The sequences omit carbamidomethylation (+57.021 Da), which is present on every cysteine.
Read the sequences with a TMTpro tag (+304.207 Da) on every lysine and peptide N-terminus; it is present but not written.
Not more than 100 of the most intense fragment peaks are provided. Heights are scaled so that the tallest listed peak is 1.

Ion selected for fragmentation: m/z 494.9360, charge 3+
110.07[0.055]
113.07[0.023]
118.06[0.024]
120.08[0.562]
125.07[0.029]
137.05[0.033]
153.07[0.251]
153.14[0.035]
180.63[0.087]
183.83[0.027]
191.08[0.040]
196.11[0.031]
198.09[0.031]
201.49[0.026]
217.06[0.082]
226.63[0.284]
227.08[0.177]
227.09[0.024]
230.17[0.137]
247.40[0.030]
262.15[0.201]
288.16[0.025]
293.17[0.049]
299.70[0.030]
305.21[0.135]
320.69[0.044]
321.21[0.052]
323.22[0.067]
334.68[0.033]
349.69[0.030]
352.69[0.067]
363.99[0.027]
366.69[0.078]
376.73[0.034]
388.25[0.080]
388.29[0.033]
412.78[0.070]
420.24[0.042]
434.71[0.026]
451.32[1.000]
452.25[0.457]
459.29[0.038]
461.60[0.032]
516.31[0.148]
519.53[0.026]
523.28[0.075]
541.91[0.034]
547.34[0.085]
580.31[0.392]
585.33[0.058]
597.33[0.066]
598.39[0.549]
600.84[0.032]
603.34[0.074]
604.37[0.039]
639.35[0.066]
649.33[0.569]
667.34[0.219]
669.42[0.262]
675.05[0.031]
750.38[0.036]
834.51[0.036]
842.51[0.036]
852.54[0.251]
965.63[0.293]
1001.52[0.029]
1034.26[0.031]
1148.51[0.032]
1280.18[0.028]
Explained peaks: 451.32 (y1 +K), 598.39 (y2 +F), 299.70 (y2^2+), 669.42 (y3 +A), 452.25 (b1 +M[Oxidation]), 523.28 (b2 +A), 580.31 (b3 +G), 667.34 (b4 +S), 459.29 (b2-64), 516.31 (b3-64), 603.34 (b4-64), 649.33 (b4-18), 750.38 (b5-64), 639.35 (a4), 120.08 (Imm-F), 305.21 (tag ion)
Interpretation: M[Oxidation]AGSM[Oxidation]AFK, confident
PTMs: oxidation on M1 and oxidation on M5 | Elemental formula: C52[13C]14H109N11[15N]4O18S2 | Explained intensity: 57% | Precursor neutral mass: 1481.786 Da

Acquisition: Protein cleavage by trypsin. Instrument = Orbitrap Exploris 480. Where isotope peaks gave a fragment's charge, it was converted to its singly charged m/z.